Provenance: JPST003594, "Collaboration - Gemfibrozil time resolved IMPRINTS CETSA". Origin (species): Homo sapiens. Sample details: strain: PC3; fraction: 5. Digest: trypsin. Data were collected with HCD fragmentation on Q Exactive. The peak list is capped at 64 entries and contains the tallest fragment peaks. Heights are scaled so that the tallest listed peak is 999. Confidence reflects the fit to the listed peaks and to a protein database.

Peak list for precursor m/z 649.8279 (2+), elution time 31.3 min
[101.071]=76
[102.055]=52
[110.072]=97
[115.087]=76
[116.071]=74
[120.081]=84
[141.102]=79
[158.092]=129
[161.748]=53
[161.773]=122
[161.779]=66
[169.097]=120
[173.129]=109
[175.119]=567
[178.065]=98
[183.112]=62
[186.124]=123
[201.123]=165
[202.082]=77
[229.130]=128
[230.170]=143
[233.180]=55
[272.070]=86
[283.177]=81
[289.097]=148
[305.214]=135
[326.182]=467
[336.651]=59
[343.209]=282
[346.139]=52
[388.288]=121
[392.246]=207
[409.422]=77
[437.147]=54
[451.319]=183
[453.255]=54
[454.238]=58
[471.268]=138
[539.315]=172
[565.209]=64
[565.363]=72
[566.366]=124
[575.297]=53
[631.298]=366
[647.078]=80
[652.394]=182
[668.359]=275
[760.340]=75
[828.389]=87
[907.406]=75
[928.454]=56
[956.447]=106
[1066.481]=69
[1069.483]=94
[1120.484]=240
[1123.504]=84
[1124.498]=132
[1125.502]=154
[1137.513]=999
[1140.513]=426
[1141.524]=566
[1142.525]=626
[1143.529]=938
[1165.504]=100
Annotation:
  175.119 y1 +R
  343.209 y3 +PA
  471.268 y4 +Q
  631.298 y5 +C[Carbamidomethyl]
  760.340 y6 +E
  907.406 y7 +F
  392.246 b1 +[TMTpro]-S
  539.315 b2 +F
  668.359 b3 +E
  828.389 b4 +C[Carbamidomethyl]
  956.447 b5 +Q
  158.092 y1-NH3
  229.130 y2-NH3
  326.182 y3-NH3
  453.255 y4-H2O
  454.238 y4-NH3
  928.454 a5
  437.147 int(FEC[Carbamidomethyl])
  565.209 int(FEC[Carbamidomethyl]Q)
  101.071 immonium Q
  102.055 immonium E
  120.081 immonium F
  305.214 tag ion
Leading candidate: [TMTpro]-SFEC[Carbamidomethyl]QPAR
Assignment confidence: 0.99
Modifications: a TMTpro tag on the N-terminus and carbamidomethylation on C4 | Elemental formula: C49[13C]7H88N14[15N]2O17S | Theoretical neutral mass: 1297.6410 Da | Precursor error: +0.2 ppm | From protein: Collagen alpha-1(VI) chain (COL6A1, P12109) | Location: 249-256 | Observed mass: 1297.641 Da | Termini: one end was not made by the enzyme